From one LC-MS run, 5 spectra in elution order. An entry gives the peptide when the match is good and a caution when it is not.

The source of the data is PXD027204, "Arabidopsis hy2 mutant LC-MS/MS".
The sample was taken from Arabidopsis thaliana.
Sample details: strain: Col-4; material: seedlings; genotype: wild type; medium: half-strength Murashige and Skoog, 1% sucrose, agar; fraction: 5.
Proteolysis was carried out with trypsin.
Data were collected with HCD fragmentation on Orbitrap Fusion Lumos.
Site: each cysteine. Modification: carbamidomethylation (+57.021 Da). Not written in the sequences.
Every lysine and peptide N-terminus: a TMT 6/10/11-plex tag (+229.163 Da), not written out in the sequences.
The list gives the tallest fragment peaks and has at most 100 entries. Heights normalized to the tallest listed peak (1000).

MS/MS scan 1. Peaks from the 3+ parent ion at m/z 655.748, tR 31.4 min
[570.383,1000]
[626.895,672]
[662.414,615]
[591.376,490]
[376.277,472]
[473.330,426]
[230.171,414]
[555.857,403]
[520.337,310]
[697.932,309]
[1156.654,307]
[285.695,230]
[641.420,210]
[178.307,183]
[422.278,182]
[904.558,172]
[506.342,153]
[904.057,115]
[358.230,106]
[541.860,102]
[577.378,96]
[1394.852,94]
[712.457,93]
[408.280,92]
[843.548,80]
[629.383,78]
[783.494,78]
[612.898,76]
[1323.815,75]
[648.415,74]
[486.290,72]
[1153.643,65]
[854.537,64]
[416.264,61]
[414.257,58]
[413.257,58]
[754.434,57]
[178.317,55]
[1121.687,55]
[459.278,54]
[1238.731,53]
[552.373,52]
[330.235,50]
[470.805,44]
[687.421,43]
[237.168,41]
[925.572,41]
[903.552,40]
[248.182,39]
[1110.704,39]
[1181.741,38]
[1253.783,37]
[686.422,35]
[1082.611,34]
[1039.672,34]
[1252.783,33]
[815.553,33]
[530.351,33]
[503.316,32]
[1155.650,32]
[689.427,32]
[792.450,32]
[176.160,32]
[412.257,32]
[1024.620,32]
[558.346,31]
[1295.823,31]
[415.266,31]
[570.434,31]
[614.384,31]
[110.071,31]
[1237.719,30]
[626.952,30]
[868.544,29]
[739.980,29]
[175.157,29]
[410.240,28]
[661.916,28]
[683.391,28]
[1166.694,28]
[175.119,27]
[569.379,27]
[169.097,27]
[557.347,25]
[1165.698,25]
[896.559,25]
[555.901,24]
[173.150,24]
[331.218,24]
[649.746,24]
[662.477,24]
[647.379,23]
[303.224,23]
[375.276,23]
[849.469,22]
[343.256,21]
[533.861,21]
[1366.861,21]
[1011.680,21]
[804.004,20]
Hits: {"QQKPVAAAAAPPK at M+1": 0.99}
Fragment ions: 570.38 -> y3 | 626.90 -> b8(2+) | 662.41 -> b9(2+) | 591.38 -> b7(2+) | 376.28 -> y1 | 473.33 -> y2 | 230.17 -> tag ion | 555.86 -> b6(2+) | 520.34 -> b5(2+) | 697.93 -> b10(2+) | 285.70 -> y3(2+) | 641.42 -> y4 | 422.28 -> b3(2+) | 358.23 -> b1 | 1394.85 -> b10 | 712.46 -> y5 | 843.55 -> b3 | 783.49 -> y6 | 1323.82 -> b9 | 486.29 -> b2 | 854.54 -> y7 | 1121.69 -> y10 | 552.37 -> y3-18 | 330.24 -> a1 | 470.81 -> b4(2+) | 237.17 -> y2(2+) | 925.57 -> y8 | 1110.70 -> b6 | 1181.74 -> b7 | 1253.78 -> b8 iso1 | 1039.67 -> b5 | 1252.78 -> b8 | 815.55 -> a3 | 1295.82 -> a9 | 739.98 -> y11(2+) | 410.24 -> internal-PVAAA | 169.10 -> internal-AP | 649.75 -> parent-17(3+) | 1366.86 -> a10 | 1011.68 -> a5 | 804.00 -> y12(2+)

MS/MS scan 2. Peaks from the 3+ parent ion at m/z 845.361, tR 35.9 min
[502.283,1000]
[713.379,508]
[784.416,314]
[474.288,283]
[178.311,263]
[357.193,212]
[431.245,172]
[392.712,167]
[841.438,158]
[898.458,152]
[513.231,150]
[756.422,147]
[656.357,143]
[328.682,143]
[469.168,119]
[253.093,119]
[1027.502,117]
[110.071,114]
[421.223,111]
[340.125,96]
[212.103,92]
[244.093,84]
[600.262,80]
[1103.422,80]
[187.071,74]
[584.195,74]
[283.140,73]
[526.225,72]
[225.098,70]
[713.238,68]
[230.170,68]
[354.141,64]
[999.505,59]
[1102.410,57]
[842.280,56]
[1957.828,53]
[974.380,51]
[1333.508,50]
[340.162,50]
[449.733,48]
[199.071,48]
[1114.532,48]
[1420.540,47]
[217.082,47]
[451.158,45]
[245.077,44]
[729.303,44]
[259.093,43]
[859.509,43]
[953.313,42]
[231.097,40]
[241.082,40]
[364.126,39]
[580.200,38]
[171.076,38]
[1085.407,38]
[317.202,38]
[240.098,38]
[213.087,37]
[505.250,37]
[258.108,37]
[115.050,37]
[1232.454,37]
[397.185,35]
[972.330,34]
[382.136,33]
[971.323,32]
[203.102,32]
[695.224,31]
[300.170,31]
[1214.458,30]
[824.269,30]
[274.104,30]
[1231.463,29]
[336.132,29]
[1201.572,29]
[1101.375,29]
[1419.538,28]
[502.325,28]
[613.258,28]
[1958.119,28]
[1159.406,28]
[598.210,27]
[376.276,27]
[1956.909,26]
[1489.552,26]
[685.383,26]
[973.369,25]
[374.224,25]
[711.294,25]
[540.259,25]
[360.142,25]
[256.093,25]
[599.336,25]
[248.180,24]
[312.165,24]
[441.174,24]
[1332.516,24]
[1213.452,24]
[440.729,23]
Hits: {"SGGAPGGAGGESSTEEEDESHDEL at M+1": 0.99}
Fragment ions: 502.28 -> b4 | 713.38 -> b7 | 784.42 -> b8 | 474.29 -> a4 | 431.25 -> b3 | 841.44 -> b9 | 898.46 -> b10 | 513.23 -> y4 | 756.42 -> a8 | 656.36 -> b6 | 469.17 -> internal-DESH | 253.09 -> internal-HD | 1027.50 -> b11 | 110.07 -> Imm-H | 340.13 -> internal-SHD | 212.10 -> internal-PGG | 244.09 -> internal-GGE | 600.26 -> y5 | 1103.42 -> y9 iso1 | 187.07 -> internal-GE | 283.14 -> internal-GGAP | 225.10 -> internal-SH | 230.17 -> tag ion | 354.14 -> internal-ESH | 999.51 -> a11 | 1102.41 -> y9 | 974.38 -> y8 iso1 | 340.16 -> internal-PGGAG | 199.07 -> internal-ES-18 | 1114.53 -> b12 | 1420.54 -> y12 iso1 | 217.08 -> internal-ES | 245.08 -> internal-ED | 729.30 -> y6 | 259.09 -> internal-EE | 231.10 -> internal-TE | 241.08 -> internal-EE-18 | 364.13 -> internal-HDE-18 | 317.20 -> b1 | 213.09 -> internal-TE-18 | 115.05 -> internal-GG | 397.19 -> internal-PGGAGG | 382.14 -> internal-HDE | 203.10 -> internal-TE-28 | 1214.46 -> y10-18 iso1 | 274.10 -> internal-GES | 1231.46 -> y10 | 336.13 -> internal-ESH-18 | 1201.57 -> b13 | 1419.54 -> y12 | 685.38 -> a7 | 973.37 -> y8 | 374.22 -> b2 | 711.29 -> y6-18 | 360.14 -> internal-TEE | 256.09 -> internal-GES-18 | 599.34 -> b5 | 1332.52 -> y11 | 1213.45 -> y10-18

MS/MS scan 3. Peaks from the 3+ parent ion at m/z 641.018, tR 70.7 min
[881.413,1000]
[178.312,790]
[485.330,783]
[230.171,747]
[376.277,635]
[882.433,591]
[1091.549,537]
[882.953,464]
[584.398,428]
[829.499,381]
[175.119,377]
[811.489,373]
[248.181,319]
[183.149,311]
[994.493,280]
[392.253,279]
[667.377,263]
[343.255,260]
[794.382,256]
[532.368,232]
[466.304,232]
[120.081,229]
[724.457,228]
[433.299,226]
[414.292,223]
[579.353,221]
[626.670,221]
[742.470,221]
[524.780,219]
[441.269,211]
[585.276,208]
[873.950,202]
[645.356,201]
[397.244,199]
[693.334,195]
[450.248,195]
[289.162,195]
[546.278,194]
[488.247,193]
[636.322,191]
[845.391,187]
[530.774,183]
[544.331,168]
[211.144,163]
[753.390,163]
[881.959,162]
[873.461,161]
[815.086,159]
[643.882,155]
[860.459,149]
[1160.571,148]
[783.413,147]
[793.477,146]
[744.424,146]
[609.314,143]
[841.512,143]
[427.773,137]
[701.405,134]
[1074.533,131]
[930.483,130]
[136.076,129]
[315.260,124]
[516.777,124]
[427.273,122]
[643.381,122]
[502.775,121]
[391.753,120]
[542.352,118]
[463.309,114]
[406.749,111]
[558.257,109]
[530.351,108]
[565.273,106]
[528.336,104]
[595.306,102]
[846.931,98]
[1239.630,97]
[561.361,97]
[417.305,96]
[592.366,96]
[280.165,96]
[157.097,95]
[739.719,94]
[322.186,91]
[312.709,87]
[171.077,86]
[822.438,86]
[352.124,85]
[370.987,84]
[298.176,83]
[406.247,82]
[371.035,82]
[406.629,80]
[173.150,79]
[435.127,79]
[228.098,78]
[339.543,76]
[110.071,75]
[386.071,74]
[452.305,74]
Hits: {"IAAVGTSPLSTQDQFR at M+1": 0.99}
Fragment ions: 881.41 -> y7 | 485.33 -> b3 | 230.17 -> tag ion | 1091.55 -> y9 | 584.40 -> b4 | 829.50 -> b7 | 175.12 -> y1 | 811.49 -> b7-18 | 994.49 -> y8 | 343.26 -> b1 | 794.38 -> y6 | 120.08 -> Imm-F | 724.46 -> b6-18 | 414.29 -> b2 | 742.47 -> b6 | 693.33 -> y5 | 450.25 -> y3 | 546.28 -> y9(2+) | 1160.57 -> y10-18 | 1074.53 -> y9-17 | 315.26 -> a1 | 565.27 -> y4 | 280.17 -> internal-SPL-18 | 322.19 -> y2 | 298.18 -> internal-SPL

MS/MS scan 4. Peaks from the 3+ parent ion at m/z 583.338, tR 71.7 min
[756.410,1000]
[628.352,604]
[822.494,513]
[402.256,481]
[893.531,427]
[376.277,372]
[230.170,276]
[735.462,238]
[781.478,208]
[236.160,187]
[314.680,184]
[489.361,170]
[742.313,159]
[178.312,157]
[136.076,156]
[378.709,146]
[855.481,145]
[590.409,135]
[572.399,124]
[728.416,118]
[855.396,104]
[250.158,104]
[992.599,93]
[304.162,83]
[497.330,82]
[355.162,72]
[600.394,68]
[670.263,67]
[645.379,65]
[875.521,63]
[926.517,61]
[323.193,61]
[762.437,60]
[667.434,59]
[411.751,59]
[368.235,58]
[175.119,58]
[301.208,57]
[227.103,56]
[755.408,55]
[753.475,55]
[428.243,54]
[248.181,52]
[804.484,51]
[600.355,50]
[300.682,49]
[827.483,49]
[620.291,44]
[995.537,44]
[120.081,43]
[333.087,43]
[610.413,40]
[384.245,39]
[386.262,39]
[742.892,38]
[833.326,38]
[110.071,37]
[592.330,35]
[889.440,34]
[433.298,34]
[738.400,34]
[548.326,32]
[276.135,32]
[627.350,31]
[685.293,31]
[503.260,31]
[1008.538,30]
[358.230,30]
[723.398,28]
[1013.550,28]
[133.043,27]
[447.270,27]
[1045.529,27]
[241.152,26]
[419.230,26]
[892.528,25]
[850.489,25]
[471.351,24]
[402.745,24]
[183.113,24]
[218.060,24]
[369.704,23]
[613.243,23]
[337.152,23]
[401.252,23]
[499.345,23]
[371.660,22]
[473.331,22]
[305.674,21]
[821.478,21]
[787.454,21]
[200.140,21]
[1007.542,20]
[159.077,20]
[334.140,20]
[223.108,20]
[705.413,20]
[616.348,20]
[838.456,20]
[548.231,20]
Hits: {"ATPEQVASYT[-18.0106]LK": 0.60, "ATPEQVAS[-18.0106]YTLK": 0.25, "none of these": 0.15}
The peaks do not settle the modification site.
Fragment ions for the first candidate: 756.41 -> b5 | 628.35 -> b4 | 822.49 -> y5 | 402.26 -> b2 | 893.53 -> y6 | 376.28 -> y1 | 230.17 -> tag ion | 735.46 -> y4 | 489.36 -> y2 | 136.08 -> Imm-Y | 855.48 -> b6 | 572.40 -> y3 | 728.42 -> a5 | 992.60 -> y7 | 355.16 -> internal-PEQ | 875.52 -> y6-18 | 926.52 -> b7 | 411.75 -> y5(2+) | 368.24 -> y4(2+) | 301.21 -> b1 | 227.10 -> internal-PE | 804.48 -> y5-18 | 600.36 -> a4 | 827.48 -> a6 | 995.54 -> b8-18 | 384.25 -> b2-18 | 738.40 -> b5-18 | 1013.55 -> b8 | 447.27 -> y6(2+) | 471.35 -> y2-18 | 402.75 -> y5-18(2+) | 337.15 -> internal-PEQ-18 | 159.08 -> internal-AS | 334.14 -> internal-SYT[-18.0106] | 616.35 -> y9-18(2+) | 838.46 -> b6-17

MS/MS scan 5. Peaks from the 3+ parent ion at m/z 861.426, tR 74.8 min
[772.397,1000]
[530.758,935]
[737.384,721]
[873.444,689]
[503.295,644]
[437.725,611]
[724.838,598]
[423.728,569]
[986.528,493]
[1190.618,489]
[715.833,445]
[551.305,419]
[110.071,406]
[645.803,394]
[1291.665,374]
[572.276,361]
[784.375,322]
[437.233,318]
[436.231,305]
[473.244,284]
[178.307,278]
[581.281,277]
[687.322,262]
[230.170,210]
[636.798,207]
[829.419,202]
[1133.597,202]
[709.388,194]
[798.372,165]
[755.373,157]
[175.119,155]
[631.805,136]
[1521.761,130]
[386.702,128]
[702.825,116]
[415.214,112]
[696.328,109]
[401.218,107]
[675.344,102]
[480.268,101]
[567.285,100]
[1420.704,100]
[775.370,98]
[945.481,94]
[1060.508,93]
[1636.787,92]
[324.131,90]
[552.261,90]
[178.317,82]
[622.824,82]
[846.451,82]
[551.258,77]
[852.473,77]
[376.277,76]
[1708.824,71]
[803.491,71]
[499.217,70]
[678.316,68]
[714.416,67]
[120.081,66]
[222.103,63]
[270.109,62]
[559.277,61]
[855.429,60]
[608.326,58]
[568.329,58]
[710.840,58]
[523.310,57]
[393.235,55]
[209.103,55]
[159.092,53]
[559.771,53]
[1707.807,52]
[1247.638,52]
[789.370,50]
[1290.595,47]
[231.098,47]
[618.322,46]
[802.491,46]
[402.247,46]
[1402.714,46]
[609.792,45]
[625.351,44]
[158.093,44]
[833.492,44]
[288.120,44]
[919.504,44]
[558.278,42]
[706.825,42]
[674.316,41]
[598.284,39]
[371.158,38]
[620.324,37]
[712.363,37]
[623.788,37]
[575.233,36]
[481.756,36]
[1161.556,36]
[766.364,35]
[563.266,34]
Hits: {"YSAWHADTETGFITPGDTQVR at M+1": 0.99}
Fragment ions: 772.40 -> y7 | 530.76 -> b7(2+) | 737.38 -> b4 | 873.44 -> y8 | 503.30 -> y4 | 437.73 -> b5(2+) | 724.84 -> b11(2+) | 986.53 -> y9 | 1190.62 -> y11 | 715.83 -> b11-18(2+) | 551.31 -> b3 | 110.07 -> Imm-H | 645.80 -> b9(2+) | 1291.67 -> y12 | 572.28 -> b8-18(2+) | 473.24 -> b6(2+) | 581.28 -> b8(2+) | 687.32 -> b10-18(2+) | 230.17 -> tag ion | 636.80 -> b9-18(2+) | 1133.60 -> y10 | 709.39 -> a4 | 798.37 -> b12(2+) | 755.37 -> y7-17 | 175.12 -> y1 | 1521.76 -> y14 | 386.70 -> y7(2+) | 696.33 -> b10(2+) | 675.34 -> y6 | 480.27 -> b2 | 1420.70 -> y13 | 945.48 -> b6 | 1060.51 -> b7 | 1636.79 -> y15 | 324.13 -> internal-HAD | 1708.82 -> b13 | 499.22 -> internal-PGDTQ | 120.08 -> Imm-F | 270.11 -> internal-PGD | 523.31 -> a3 | 393.24 -> b1 | 209.10 -> internal-HA | 159.09 -> Imm-W | 789.37 -> b12-18(2+) | 1290.60 -> b9 | 231.10 -> internal-TE | 618.32 -> y5 | 402.25 -> y3 | 158.09 -> y1-17 | 288.12 -> internal-ADT | 598.28 -> internal-PGDTQV | 371.16 -> internal-TPGD | 1161.56 -> b8